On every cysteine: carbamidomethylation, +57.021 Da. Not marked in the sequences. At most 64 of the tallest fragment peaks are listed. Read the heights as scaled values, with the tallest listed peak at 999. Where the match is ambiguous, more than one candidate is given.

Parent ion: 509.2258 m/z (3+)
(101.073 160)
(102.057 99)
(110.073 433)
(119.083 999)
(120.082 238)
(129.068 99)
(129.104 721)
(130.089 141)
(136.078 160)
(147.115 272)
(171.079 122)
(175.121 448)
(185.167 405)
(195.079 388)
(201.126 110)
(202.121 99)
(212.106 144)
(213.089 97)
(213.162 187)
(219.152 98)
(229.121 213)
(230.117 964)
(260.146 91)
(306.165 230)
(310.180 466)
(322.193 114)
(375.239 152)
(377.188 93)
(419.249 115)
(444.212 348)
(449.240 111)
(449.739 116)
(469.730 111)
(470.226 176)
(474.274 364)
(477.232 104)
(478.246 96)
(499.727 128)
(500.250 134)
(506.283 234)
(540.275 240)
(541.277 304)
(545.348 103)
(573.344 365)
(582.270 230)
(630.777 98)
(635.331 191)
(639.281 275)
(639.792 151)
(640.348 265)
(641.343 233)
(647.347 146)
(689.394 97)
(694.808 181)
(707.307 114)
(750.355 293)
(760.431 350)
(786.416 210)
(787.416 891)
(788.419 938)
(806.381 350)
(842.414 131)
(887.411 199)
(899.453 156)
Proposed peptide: M[Oxidation]TNFEHDESIMR
Estimated confidence: 0.99
Modified residues: oxidation on M1 | Explained intensity: 20% | Bonds covered: 8 of 11 | Protein match: GTPase Obg (obgE, A0AAW9JWZ7) | Neutral mass: 1524.656 Da
Annotated peaks:
mz,ion
175.121,y1
110.073,imm. H
444.212,y7^2+
750.355,y6
120.082,imm. F
506.283,y4
582.270,y9^2+
306.165,y2
887.411,y7
635.331,y5
499.727,y8-18^2+
419.249,y3
102.057,imm. E
630.777,y10-17^2+

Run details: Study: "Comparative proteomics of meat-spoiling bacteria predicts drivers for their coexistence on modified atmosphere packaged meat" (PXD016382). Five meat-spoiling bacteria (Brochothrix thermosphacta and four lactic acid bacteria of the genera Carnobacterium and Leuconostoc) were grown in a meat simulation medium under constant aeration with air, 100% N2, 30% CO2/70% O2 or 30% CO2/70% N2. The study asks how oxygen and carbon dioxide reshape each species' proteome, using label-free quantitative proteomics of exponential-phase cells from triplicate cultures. Peptides were generated by digestion with trypsin. Acquired on Q Exactive HF-X with HCD.